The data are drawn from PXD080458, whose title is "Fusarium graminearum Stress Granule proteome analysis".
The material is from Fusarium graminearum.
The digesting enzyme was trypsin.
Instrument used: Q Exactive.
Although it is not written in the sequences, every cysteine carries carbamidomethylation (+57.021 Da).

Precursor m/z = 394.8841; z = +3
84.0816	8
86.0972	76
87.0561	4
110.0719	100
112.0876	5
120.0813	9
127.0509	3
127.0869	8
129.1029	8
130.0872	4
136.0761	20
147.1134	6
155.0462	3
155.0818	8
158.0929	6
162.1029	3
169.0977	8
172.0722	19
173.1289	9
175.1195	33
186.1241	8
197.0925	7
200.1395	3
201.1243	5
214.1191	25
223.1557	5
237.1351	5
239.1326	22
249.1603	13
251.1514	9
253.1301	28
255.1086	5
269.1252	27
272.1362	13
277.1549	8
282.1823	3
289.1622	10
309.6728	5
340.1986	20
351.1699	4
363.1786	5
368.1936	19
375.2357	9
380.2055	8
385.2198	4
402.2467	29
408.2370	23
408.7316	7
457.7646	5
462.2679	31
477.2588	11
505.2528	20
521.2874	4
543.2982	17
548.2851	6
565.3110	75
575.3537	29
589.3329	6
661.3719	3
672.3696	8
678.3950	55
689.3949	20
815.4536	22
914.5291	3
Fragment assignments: y1 (175.1195); y2 (289.1622); y3 (402.2467); y4 (565.3110); y5 (678.3950); y6 (815.4536); y7 (914.5291); y7^2+ (457.7646); y9^2+ (543.2982); b2 (155.0818); b3 (269.1252); b4 (368.1936); b5 (505.2528); b5^2+ (253.1301); b6^2+ (309.6728); y1-NH3 (158.0929); y2-NH3 (272.1362); y3-NH3 (385.2198); y4-NH3 (548.2851); y5-NH3 (661.3719); b4-NH3 (351.1699); a2 (127.0869); a4 (340.1986); a5 (477.2588); int GN (172.0722); int NV-CO (186.1241); int NV (214.1191); int HL-CO (223.1557); int VH (237.1351); int LY-CO (249.1603); int HL (251.1514); int LY (277.1549); imm. L/I (86.0972); imm. N (87.0561); imm. H (110.0719); imm. R-NH3 (112.0876); imm. Y (136.0761)
What it could be: {"PGNVHLYINR": "99%"}
Precursor error: -0.1 ppm | Share of listed intensity explained: 74% | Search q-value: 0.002 | Protein match: Thioredoxin (FUG_LOCUS257801, A0A2H3GE70) | Protein's organism: Gibberella zeae | Neutral mass: 1181.630 Da | Order taken from the database: none